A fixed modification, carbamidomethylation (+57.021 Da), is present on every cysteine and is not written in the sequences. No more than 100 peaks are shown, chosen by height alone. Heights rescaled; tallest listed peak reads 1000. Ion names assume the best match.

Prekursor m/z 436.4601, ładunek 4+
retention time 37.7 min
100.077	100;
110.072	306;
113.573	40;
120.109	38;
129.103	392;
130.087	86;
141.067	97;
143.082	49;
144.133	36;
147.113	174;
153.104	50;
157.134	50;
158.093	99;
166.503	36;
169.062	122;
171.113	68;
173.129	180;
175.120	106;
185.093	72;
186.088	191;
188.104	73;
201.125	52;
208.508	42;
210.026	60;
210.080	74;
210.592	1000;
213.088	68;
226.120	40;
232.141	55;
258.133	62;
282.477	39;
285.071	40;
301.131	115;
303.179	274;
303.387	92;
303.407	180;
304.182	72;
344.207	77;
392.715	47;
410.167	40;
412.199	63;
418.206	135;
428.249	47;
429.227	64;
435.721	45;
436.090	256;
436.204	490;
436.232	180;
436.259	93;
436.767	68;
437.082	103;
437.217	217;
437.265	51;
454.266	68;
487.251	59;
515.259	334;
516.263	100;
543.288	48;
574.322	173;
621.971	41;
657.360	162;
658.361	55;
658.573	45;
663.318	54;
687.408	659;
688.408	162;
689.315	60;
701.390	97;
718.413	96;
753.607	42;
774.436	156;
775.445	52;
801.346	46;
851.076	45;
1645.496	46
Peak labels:
515.259	y5
110.072	Imm-H
303.179	y3
418.206	y4
175.120	y1
516.263	y5 M+1
158.093	y1-NH3
304.182	y3 M+1
429.227	b3
412.199	b3-NH3
258.133	y5++
232.141	y2
663.318	b11++
Best candidate: KYHPDTNKEDPDAGR, probability 0.90
Elemental formula: C73H111N23O27 | Precursor error: +5.3 ppm | Matched intensity: 19% | Bonds covered: 6 of 14 | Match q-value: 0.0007 | Order taken from the database: K1-H3, P4-D10

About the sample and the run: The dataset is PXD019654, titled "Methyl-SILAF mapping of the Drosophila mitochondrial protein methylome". Derived from Drosophila melanogaster. Proteins were subjected to digestion with trypsin. Fragmented using HCD.